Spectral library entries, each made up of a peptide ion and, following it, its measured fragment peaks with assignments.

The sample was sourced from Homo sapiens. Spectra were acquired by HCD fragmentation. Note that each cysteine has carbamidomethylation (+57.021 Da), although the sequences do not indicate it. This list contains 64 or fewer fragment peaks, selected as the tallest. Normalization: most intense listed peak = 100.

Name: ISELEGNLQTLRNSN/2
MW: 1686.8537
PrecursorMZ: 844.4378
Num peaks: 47
102.055 11 E immonium
167.094 13
173.128 17 a2
183.113 14 b2-18
189.088 7 int SE-28
195.087 33
201.123 22 b2
215.140 8 int TL
217.082 23 int SE
225.125 6 int EL-18
243.135 15 int EL
312.155 67 b3-18
330.165 66 b3
342.159 12
345.179 7
414.200 7 int LEGN
415.259 12 a4
443.256 15 b4
458.223 6
459.209 22 int SELE
489.232 8
490.237 23 y4
603.335 11
679.865 6 y12^2
704.372 40 y6
743.377 12
814.432 7 y7-18
821.914 7
826.464 8
832.430 54 y7
835.440 9 prec-18^2
856.469 12
928.504 7
945.514 29 y8
984.560 8
1059.561 25 y9
1073.554 8
1092.563 8
1099.551 21 y10-17
1116.574 100 y10
1228.651 13
1245.622 92 y11
1358.702 26 y12
1386.717 12
1487.752 17 y13
1488.827 7
1574.865 19
Confidence: 0.99